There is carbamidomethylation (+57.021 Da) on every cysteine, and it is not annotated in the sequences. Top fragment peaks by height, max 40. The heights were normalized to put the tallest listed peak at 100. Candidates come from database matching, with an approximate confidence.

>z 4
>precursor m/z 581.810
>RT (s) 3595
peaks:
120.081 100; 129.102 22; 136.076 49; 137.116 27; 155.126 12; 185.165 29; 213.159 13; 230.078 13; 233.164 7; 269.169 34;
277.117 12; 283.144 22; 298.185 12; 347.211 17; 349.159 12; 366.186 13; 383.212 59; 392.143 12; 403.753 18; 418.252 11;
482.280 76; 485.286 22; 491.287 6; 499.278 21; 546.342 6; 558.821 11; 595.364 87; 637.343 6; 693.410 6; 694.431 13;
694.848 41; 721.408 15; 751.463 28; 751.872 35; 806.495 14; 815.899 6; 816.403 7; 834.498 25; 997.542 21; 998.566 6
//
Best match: R[Label:13C(6)15N(4)]K[Label:13C(6)15N(2)]DGVFLYFEDNAGVIVNNK[Label:13C(6)15N(2)]
Assignment confidence: firm
Also possible: none
Molecular formula: C86[13C]18H160N20[15N]8O31
Calculated mass: 2323.2171 Da
Protein match: Large ribosomal subunit protein uL14 (RPL23, P62829)
Residues the ladder does not order: R1-D3, G4-F6, F9-D11, A13-G14
Marked peaks: 155.126: y1 | 269.169: y2 | 383.212: y3 | 482.280: y4 | 595.364: y5 | 298.185: y5(2+) | 694.431: y6 | 418.252: b3 | 721.408: b6 | 834.498: b7 | 499.278: b8(2+) | 694.848: b11(2+) | 751.872: b12(2+) | 815.899: b14(2+) | 137.116: y1-H2O | 366.186: y3-NH3 | 693.410: a6 | 806.495: a7 | 185.165: VI-CO internal | 213.159: VI internal | 230.078: DN internal | 277.117: FE internal | 392.143: FED internal | 120.081: imm F | 136.076: imm Y | 816.403: b14(2+)+i

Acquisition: Sample source (organism): Homo sapiens. Experimental condition: strain: HEK293T; material: nuclear extract pull-down; extract: mononucleosome pull-down, in-gel digest; bait: H2AK119ub1 mononucleosome and unmodified H2A mononucleosome mixed. Digestion enzyme: trypsin. The mass spectrometer used was Q Exactive, with HCD as the fragmentation method.